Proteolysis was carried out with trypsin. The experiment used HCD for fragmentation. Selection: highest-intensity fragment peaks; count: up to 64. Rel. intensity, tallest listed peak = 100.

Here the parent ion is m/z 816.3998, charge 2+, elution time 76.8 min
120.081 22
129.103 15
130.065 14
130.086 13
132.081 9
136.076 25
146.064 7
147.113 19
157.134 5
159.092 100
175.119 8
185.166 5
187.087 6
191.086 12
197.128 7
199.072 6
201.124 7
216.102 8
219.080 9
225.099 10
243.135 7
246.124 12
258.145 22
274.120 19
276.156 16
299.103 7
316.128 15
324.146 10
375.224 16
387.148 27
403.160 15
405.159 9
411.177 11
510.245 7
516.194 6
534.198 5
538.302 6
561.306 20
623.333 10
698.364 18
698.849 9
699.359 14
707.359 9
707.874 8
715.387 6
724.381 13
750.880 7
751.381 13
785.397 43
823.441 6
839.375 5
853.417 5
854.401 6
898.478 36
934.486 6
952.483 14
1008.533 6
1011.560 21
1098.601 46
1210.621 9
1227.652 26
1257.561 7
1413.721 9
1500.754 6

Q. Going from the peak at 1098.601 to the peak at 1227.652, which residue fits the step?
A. Between the peaks lies a gap of 129.051, matching glutamate (E), for which the residue mass is 129.043.

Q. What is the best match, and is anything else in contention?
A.
  MSWESLLSHWVEK - 0.99

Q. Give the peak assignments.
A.
mz,ion
147.113,y(1) +K
276.156,y(2) +E
375.224,y(3) +V
561.306,y(4) +W
698.364,y(5) +H
785.397,y(6) +S
898.478,y(7) +L
1011.560,y(8) +L
1098.601,y(9) +S
1227.652,y(10) +E
1413.721,y(11) +W
707.359,y(11)++
1500.754,y(12) +S
750.880,y(12)++
219.080,b(2) +MS
405.159,b(3) +W
534.198,b(4) +E
129.103,y(1)-H2O
130.086,y(1)-NH3
258.145,y(2)-H2O
1210.621,y(10)-NH3
698.849,y(11)-NH3++
387.148,b(3)-H2O
516.194,b(4)-H2O
191.086,a(2)
201.124,internal SL
225.099,internal SH
246.124,internal SW-CO
274.120,internal SW
316.128,internal WE
324.146,internal HW
403.160,internal SWE
411.177,internal SHW
510.245,internal SHWV
159.092,imm(W)
751.381,y(12)++ M+1

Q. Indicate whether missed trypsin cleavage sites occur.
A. There are none.

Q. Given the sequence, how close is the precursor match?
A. Theory gives m/z 816.3980; the error is then +2.3 ppm.

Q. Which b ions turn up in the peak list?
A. b2, b3 and b4.